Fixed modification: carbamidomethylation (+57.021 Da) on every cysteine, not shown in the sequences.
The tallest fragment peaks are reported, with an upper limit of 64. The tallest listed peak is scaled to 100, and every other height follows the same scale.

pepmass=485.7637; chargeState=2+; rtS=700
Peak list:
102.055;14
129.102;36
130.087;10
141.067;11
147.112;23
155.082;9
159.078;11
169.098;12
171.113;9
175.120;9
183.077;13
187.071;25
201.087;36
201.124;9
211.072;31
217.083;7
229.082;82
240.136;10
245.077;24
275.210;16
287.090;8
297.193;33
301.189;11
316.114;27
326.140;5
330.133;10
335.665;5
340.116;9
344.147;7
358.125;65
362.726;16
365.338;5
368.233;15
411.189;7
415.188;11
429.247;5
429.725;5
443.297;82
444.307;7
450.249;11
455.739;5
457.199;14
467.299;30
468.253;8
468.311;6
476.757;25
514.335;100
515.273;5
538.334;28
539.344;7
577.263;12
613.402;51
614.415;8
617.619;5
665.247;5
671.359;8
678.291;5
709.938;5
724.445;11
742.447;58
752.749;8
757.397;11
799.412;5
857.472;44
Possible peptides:
1. (+42.01)-ADEVAPAKK 0.99
Molecular formula: C42H71N11O15; Theoretical neutral mass: 969.5131 Da; From protein: ATP-citrate synthase (ACLY, P53396); Location: 461-469; Species: Homo sapiens; Measured neutral mass: 969.513 Da; Residues whose order the peaks leave open: P6-A7
Ions assigned: y1 147.112 | y2 275.210 | y4 443.297 | y5 514.335 | y6 613.402 | y7 742.447 | y8 857.472 | b2 229.082 | b3 358.125 | b4 457.199 | y1-H2O 129.102 | y1-NH3 130.087 | y7-H2O 724.445 | y7-H2O(2+) 362.726 | b2-H2O 211.072 | b3-H2O 340.116 | a2 201.087 | a3 330.133 | precursor-H2O(2+) 476.757 | internal-AP 169.098 | internal-VA 171.113 | internal-DE-CO 217.083 | internal-APA 240.136 | internal-DE 245.077 | internal-PAK 297.193 | internal-DEV 344.147 | Imm-E 102.055

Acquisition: The sample was sourced from Homo sapiens. The digestion used trypsin. The experiment used HCD for fragmentation.